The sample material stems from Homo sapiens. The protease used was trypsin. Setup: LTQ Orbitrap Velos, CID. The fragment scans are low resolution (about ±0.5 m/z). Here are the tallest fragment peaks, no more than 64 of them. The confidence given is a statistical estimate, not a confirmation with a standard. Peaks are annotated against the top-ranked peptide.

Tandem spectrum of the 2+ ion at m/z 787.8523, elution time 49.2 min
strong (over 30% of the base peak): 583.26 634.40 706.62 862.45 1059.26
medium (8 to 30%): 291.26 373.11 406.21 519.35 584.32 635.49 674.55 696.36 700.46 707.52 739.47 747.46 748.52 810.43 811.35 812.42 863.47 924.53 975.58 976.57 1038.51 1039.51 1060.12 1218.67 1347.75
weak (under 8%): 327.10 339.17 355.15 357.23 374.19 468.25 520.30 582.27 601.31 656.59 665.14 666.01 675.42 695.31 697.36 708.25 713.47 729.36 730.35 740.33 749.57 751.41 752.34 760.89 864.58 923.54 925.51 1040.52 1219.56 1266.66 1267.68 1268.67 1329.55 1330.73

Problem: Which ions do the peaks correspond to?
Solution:
- 291.26: y3
- 406.21: y4
- 519.35: y5
- 634.40: y6
- 747.46: y7
- 862.45: y8
- 975.58: y9
- 1218.67: y10
- 1347.75: y11
- 674.55: y11(2+)
- 357.23: b3
- 713.47: b5
- 729.36: y7-18
- 730.35: y7-17
- 1329.55: y11-18
- 339.17: b3-18
- 582.27: b4-18
- 583.26: b4-17
- 695.31: b5-18
- 696.36: b5-17
- 810.43: b6-18
- 811.35: b6-17
- 923.54: b7-18
- 924.53: b7-17
- 1038.51: b8-18
- 1266.66: b10-18
- 1267.68: b10-17
- 520.30: y5 iso1
- 584.32: b4-17 iso1
- 635.49: y6 iso1
- 697.36: b5-17 iso1
- 748.52: y7 iso1
- 812.42: b6-17 iso1
- 863.47: y8 iso1
- 925.51: b7-17 iso1
- 976.57: y9 iso1
- 1219.56: y10 iso1
- 1268.67: b10-17 iso1

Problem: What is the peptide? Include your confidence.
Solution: {"QVEY(ph)LDLDLDSGK": 0.99}